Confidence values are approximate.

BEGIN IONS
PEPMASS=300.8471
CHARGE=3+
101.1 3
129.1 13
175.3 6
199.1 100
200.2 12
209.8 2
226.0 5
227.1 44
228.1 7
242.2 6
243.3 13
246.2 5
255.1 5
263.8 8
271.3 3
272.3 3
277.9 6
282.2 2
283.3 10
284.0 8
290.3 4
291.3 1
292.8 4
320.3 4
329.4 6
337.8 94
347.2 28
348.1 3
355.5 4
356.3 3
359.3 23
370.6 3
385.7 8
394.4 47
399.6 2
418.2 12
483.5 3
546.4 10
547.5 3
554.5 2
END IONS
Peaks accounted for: 175.3 [y1 +R] | 290.3 [y2 +D] | 347.2 [y3 +G] | 418.2 [y4 +A] | 546.4 [y5 +Q] | 337.8 [y6++ +K] | 394.4 [y7++ +I] | 227.1 [b2 +LI] | 355.5 [b3 +K] | 483.5 [b4 +Q] | 554.5 [b5 +A] | 277.9 [b5++] | 272.3 [y2-H2O] | 199.1 [a2] | 547.5 [y5 isotope]
Interpretation: LIKQAGDR
Confidence in the match: confident
Molecular formula: C38H69N13O12
Calculated mass: 899.5189 Da
Precursor mass error: +0.7 ppm
Bonds covered: 7 of 7
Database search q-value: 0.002
From protein: PDZ domain-containing protein 8 (Pdzd8, B9EJ80)
Position in protein: 432-439
Organism: Mus musculus

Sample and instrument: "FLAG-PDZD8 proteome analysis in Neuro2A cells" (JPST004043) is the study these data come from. Sample source (organism): Mus musculus. Recorded for this sample: strain: Neuro2A; material: anti-FLAG immunoprecipitate from whole cell extract; extract: anti-FLAG affinity purification, SDS-PAGE. Digestion was done with trypsin. MS used: LTQ Orbitrap. Fragment masses are of low resolution, good to about 0.5 m/z.